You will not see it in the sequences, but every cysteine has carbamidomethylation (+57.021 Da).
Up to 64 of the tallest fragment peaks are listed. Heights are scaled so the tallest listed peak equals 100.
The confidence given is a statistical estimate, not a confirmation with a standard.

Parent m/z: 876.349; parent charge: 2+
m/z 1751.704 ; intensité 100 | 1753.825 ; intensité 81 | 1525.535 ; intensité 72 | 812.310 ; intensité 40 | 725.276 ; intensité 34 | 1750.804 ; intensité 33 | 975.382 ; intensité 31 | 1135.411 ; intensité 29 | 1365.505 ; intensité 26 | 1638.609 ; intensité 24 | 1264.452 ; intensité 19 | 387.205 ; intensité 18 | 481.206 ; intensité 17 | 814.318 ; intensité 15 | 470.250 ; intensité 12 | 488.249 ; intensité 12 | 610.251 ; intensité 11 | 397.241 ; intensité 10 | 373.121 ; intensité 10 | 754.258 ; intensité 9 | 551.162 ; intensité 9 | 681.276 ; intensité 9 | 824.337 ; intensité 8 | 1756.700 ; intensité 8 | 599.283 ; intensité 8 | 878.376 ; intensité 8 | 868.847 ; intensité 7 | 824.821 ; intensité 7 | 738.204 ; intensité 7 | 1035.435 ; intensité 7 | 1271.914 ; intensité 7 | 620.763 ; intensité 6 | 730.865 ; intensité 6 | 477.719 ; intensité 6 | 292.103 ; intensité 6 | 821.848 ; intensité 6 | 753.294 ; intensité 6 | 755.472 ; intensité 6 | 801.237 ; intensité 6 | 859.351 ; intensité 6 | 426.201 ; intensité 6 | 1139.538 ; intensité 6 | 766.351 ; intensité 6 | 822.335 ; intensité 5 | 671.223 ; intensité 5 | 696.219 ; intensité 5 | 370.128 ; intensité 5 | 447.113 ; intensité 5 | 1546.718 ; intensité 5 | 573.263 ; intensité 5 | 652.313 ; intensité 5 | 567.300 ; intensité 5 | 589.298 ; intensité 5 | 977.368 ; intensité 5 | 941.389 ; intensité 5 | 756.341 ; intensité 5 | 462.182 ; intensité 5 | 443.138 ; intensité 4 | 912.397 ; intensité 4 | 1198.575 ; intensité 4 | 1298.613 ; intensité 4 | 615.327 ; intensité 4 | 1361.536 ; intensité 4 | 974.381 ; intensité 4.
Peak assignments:
y4 481.21
y5 +E 610.25
y6 +N(deam) 725.28
y7 +S 812.31
y8 +Y 975.38
y9 +C 1135.41
y10 +E 1264.45
y11 +T 1365.51
y12 +C 1525.54
y13 +L 1638.61
b3 +LLC 387.21
b4 +T 488.25
y12-H2O++ 754.26
b4-H2O 470.25
b5-H2O 599.28
prec 1751.70
internal-CTEC 551.16
Match: LLCTECYSN(deam)ECSSK, probability 0.99
PTMs: deamidation on N9 | Explained intensity: 55% | Backbone bonds with an ion: 10 of 13 | Precursor neutral mass: 1750.683 Da

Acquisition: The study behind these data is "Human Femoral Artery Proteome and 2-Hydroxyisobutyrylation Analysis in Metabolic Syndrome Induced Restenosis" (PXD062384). Source organism: Homo sapiens. The proteins underwent trypsin digestion. Measured on timsTOF Pro. Processing: isotope clusters collapsed and converted to charge 1; other peaks left as measured.